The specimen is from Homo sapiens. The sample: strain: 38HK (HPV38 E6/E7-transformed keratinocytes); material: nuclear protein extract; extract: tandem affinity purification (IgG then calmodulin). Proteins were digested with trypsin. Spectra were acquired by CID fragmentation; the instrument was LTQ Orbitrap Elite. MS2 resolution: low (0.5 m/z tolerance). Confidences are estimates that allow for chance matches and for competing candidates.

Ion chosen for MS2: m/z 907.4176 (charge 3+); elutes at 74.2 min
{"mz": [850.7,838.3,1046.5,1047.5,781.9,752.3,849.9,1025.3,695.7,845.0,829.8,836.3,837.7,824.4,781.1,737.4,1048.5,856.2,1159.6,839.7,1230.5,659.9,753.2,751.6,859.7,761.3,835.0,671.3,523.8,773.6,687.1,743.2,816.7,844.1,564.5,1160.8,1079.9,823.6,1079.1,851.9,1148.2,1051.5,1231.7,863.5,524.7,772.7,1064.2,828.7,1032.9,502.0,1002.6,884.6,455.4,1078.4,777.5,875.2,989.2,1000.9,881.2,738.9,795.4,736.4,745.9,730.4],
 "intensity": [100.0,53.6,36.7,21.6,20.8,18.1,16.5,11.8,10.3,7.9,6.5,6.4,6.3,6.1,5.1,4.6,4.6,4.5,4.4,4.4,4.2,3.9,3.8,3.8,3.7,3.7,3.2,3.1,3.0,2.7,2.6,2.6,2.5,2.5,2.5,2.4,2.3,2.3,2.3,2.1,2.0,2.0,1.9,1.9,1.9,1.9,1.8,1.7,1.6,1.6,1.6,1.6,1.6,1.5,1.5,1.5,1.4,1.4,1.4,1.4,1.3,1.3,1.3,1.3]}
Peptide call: none found
Precursor neutral mass: 2719.231 Da